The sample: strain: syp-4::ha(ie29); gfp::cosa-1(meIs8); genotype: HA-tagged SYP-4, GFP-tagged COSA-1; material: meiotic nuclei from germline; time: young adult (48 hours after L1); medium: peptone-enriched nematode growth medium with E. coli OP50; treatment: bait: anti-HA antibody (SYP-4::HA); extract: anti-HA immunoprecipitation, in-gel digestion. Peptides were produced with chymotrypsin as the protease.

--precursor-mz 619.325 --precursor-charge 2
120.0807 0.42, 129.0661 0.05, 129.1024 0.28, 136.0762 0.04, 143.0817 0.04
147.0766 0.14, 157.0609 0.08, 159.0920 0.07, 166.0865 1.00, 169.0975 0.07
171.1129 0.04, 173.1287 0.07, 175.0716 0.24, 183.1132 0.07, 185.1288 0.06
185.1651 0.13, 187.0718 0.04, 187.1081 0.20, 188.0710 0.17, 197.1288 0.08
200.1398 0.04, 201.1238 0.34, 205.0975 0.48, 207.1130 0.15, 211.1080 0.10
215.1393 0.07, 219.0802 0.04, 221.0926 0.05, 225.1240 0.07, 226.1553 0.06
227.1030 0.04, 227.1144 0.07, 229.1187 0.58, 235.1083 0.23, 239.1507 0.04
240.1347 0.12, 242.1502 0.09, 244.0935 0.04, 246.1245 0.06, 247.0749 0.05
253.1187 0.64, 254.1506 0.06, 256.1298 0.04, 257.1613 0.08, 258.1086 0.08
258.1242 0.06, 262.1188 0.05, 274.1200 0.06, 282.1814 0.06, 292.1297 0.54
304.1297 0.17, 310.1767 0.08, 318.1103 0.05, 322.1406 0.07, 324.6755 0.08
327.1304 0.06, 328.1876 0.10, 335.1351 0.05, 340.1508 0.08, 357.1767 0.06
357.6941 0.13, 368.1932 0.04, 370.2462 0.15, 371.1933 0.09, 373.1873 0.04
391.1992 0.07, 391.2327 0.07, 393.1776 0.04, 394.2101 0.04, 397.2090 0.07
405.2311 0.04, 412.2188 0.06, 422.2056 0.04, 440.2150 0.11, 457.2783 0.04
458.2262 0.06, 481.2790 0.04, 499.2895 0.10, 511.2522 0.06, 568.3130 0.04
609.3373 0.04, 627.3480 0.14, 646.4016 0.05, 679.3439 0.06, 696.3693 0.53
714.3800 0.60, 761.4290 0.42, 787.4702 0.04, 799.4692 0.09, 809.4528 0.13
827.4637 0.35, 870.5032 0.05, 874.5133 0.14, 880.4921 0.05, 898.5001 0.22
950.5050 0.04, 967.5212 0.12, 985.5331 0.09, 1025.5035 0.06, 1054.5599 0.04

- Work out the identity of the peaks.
  120.0807 immonium F; 147.0766 internal SS-28; 157.0609 internal SS-18; 166.0865 y1; 173.1287 internal SL-28; 175.0716 internal SS; 183.1132 internal SL-18; 185.1288 internal LA; 201.1238 internal SL; 235.1083 y2-18; 239.1507 b2-18; 240.1347 b2-17; 242.1502 internal QI; 253.1187 y2; 257.1613 b2; 258.1086 internal EQ; 322.1406 y3-18; 340.1508 y3; 357.6941 b6(2+); 370.2462 b3; 371.1933 internal QIE; 393.1776 y4-18; 405.2311 b7-18(2+); 458.2262 internal IEQS; 481.2790 b4-18; 499.2895 b4; 609.3373 b5-18; 627.3480 b5; 696.3693 b6-18; 714.3800 b6; 799.4692 a7; 809.4528 b7-18; 827.4637 b7; 870.5032 a8; 880.4921 b8-18; 898.5001 b8; 967.5212 b9-18; 985.5331 b9; 1054.5599 b10-18

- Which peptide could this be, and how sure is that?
  KQIEQSLASSF
Conf.: 99%
Other candidates: none found